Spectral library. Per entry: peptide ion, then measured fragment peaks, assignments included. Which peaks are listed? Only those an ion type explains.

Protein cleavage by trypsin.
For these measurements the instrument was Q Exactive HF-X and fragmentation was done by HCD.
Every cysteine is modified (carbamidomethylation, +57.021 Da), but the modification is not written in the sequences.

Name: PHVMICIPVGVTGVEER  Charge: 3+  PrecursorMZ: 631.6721
102.057 [0.127] "immonium E"
110.073 [0.143] "immonium H"
133.045 [0.171] "immonium C(cam)"
169.136 [0.499] "internal PV-CO"
173.132 [0.145] "internal VT-CO"
175.122 [0.241] "y1"
197.131 [0.213] "internal PV"
201.126 [0.209] "internal VT"
235.123 [0.308] "b2"
254.153 [0.216] "internal PVG"
258.148 [0.083] "internal GVT"
304.167 [0.154] "y2"
334.191 [0.116] "b3"
353.225 [0.095] "internal PVGV"
367.241 [0.091] "internal IPVG"
369.680 [0.161] "b6^2"
426.223 [0.096] "b7^2"
465.233 [0.143] "b4"
521.787 [0.307] "y10^2"
578.327 [0.328] "y11^2"
589.302 [0.399] "y5"
690.351 [0.517] "y6"
710.358 [0.094] "a6"
738.351 [0.500] "b6"
789.420 [0.138] "y7"
846.443 [1.000] "y8"
851.438 [0.532] "b7"
945.513 [0.263] "y9"
1042.566 [0.679] "y10"
1104.587 [0.096] "b10"
ID confidence: secure, 99%